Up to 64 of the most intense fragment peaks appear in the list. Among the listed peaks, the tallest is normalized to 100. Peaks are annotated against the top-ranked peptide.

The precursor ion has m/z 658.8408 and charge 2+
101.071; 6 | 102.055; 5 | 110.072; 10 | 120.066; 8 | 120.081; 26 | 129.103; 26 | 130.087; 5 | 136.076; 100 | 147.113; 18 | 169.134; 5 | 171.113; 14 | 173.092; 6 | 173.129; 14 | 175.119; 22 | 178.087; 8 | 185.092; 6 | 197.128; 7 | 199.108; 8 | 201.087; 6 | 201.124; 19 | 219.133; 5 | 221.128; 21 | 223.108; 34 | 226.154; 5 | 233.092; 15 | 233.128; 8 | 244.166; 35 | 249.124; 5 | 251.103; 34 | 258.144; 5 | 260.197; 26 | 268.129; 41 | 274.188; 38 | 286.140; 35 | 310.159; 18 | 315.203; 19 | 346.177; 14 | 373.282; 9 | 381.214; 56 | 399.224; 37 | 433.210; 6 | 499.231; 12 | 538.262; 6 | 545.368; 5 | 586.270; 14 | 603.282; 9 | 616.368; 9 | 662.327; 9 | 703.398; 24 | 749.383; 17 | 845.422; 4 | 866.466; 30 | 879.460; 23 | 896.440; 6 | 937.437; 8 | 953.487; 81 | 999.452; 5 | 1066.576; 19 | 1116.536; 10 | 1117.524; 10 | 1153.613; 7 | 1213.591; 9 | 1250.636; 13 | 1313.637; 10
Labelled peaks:
147.113,y1 +K
244.166,y2 +P
315.203,y3 +A
616.368,y6 +STI
703.398,y7 +S
866.466,y8 +Y
953.487,y9 +S
1066.576,y10 +L
1153.613,y11 +S
251.103,b2 +YS
129.103,y1-H2O
130.087,y1-NH3
226.154,y2-H2O
233.092,b2-H2O
346.177,b3-H2O
433.210,b4-H2O
223.108,a2
136.076,imm. Y
Best candidate: YSLSYSSTIAPK (confidence 99%)
Mods: none
Elemental formula: C60H93N13O20
Calculated mass: 1315.6660 Da
Explained intensity: 43%
Bond coverage: 9 of 11
Species: Trypanosoma brucei

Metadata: The sample comes from Trypanosoma brucei. Sample conditions: material: cells; time: bloodstream form. Enzyme used for proteolysis: trypsin. Spectra were acquired on Q Exactive. Peaks come from MaxQuant's processed lists, in which most multiply charged fragments are given as 1+.